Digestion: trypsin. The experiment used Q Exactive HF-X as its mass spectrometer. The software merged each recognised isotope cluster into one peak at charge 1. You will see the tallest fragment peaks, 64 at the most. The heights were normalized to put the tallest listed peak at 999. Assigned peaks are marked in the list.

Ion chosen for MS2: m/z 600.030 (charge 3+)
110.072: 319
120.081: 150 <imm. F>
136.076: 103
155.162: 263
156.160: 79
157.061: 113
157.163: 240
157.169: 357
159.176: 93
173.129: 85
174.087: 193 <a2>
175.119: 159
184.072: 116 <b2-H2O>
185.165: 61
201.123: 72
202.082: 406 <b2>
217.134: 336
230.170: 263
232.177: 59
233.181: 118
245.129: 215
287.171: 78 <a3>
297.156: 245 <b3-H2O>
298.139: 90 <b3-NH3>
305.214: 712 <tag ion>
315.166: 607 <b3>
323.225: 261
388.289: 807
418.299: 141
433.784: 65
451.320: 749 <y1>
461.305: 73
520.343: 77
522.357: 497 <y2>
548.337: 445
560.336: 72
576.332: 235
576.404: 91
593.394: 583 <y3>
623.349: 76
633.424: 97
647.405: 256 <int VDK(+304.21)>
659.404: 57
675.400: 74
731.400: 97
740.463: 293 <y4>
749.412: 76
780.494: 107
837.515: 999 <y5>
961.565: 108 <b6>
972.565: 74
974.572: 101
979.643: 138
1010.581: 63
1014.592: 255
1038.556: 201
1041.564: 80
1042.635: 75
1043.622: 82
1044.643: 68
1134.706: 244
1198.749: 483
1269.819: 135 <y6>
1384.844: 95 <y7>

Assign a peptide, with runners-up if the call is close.
NSLVDK(+304.21)PFAAK(+304.21), high, 99%